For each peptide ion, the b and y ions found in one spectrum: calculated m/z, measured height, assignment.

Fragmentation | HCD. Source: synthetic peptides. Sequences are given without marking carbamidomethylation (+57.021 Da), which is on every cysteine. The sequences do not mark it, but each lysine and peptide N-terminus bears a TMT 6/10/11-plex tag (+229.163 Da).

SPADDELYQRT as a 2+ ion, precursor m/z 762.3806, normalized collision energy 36
(1248.5946, 10%) = b9,(1207.5590, 85%) = y10,
(1120.5360, 20%) = b8,(1110.5062, 14%) = y9,
(1039.4691, 12%) = y8,(957.4727, 63%) = b7,
(924.4421, 74%) = y7,(844.3886, 100%) = b6,
(809.4152, 97%) = y6,(715.3460, 82%) = b5,
(702.8515, 23%) = b10(2+),(680.3726, 38%) = y5,
(604.2831, 4%) = y10(2+),(600.3190, 55%) = b4,
(567.2885, 12%) = y4,(485.2921, 10%) = b3,
(405.2112, 3%) = y6(2+),(404.2252, 7%) = y3,
(317.2022, 95%) = b1,(276.1666, 8%) = y2,
(120.0655, 1%) = y1

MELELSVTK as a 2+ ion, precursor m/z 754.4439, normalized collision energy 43
(1147.6771, 3%) = y8,(1132.6122, 3%) = b8,
(1031.5645, 3%) = b7,(1018.6346, 4%) = y7,
(932.4960, 22%) = b6,(905.5505, 8%) = y6,
(845.4640, 25%) = b5,(776.5079, 17%) = y5,
(732.3799, 76%) = b4,(663.4238, 29%) = y4,
(603.3373, 37%) = b3,(576.3918, 16%) = y3,
(490.2533, 100%) = b2,(477.3234, 49%) = y2,
(376.2757, 47%) = y1,(361.2107, 52%) = b1,
(332.2156, 1%) = y4(2+)

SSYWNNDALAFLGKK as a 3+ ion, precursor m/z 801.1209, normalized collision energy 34
(1498.7164, 2%) = b11,(1351.6479, 10%) = b10,
(1305.8658, 4%) = y8,(1280.6108, 10%) = b9,
(1234.8287, 7%) = y7,(1167.5269, 30%) = b8,
(1121.7446, 31%) = y6,(1096.4897, 37%) = b7,
(1050.7075, 34%) = y5,(1043.0803, 9%) = y14(2+),
(1013.5436, 10%) = b14(2+),(999.5643, 10%) = y13(2+),
(981.4628, 5%) = b6,(918.0327, 17%) = y12(2+),
(903.6392, 41%) = y4,(867.4199, 25%) = b5,
(824.9930, 24%) = y11(2+),(790.5551, 94%) = y3,
(767.9715, 14%) = y10(2+),(753.3769, 42%) = b4,
(733.5336, 10%) = y2,(710.9500, 13%) = y9(2+),
(653.4366, 100%) = y8(2+),(617.9180, 28%) = y7(2+),
(567.2976, 57%) = b3,(561.3760, 52%) = y6(2+),
(525.8574, 54%) = y5(2+),(452.3232, 35%) = y4(2+),
(404.2343, 24%) = b2,(395.7812, 34%) = y3(2+),
(376.2757, 47%) = y1,(367.2704, 9%) = y2(2+),
(317.2022, 25%) = b1